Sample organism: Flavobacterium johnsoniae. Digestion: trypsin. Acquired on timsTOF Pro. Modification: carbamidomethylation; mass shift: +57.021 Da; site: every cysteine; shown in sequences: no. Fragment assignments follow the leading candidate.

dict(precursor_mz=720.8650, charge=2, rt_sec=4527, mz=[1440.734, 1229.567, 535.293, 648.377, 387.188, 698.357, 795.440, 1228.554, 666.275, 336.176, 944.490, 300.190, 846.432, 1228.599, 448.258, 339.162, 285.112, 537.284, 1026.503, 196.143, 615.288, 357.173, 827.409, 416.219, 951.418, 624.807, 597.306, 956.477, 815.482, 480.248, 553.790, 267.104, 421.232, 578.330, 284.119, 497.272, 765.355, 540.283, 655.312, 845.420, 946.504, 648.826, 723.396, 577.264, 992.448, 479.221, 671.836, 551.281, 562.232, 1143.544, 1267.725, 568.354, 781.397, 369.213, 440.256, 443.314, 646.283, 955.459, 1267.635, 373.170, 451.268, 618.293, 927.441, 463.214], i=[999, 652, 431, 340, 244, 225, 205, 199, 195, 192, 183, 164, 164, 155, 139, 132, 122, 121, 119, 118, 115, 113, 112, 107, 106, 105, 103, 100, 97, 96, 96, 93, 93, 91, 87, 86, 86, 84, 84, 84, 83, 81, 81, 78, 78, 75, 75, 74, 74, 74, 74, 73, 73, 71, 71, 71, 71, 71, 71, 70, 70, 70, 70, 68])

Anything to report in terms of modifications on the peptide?
No, none.

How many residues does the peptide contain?
Peptide length = 13 residues.

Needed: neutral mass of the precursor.
Evaluating 2 × (m/z − 1.00728) gives 1439.715 Da.

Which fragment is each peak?
448.258 y4, 535.293 y5 +S, 648.377 y6 +L, 795.440 y7 +F, 955.459 y8 +C, 1026.503 y9 +A, 1228.554 y11 +SD, 300.190 b3 +LVS, 646.283 b6 +DAC, 655.312 y12-18^2, 618.293 a6, 373.170 VSDA internal

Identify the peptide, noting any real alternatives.
LVSDACFLSGLMK
How sure: 99%

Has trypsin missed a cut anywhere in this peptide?
Zero missed sites.

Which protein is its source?
Bacillithiol biosynthesis deacetylase BshB1 (BKM63_22860, A0A1J7CDR0), residues 118 to 130; the same sequence is also encoded elsewhere (other genes: 1).

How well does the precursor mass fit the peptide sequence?
The expected m/z is 720.8649, making the error +0.1 ppm.

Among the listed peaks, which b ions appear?
b3 and b6.